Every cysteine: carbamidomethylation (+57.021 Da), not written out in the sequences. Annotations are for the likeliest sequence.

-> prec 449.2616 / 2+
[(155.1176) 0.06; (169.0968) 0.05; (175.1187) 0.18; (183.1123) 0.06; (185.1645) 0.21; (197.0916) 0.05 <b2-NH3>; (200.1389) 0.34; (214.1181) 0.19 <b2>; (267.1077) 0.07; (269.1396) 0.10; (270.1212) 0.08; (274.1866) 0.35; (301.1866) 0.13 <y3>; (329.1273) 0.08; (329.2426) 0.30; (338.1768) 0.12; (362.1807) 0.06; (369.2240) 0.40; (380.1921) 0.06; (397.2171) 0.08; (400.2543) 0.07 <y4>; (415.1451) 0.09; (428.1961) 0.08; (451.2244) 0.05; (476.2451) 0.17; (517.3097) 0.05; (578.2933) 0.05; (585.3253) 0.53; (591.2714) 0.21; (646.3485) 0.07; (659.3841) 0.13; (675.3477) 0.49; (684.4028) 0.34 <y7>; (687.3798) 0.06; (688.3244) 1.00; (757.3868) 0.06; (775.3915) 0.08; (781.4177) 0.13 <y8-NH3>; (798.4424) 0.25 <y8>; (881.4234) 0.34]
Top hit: VNVGQVGPK
How sure: 99%
Mods: none; Error: +0.8 ppm; Bond coverage: 4 of 8; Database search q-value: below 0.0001; From protein: Thrombospondin type-1 domain-containing protein 7A (THSD7A, Q9UPZ6); Location: 742-750; Taxon: Homo sapiens; Observed mass: 896.509 Da; Residues whose order the peaks leave open: V3-Q5, G7-K9

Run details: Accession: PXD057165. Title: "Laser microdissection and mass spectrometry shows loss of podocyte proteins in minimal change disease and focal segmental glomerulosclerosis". The specimen is from Homo sapiens. The sample: material: kidney glomeruli (laser-microdissected, FFPE biopsy); clinical group: membranous nephropathy. Digest: trypsin. Measurements were performed with Q Exactive as the instrument.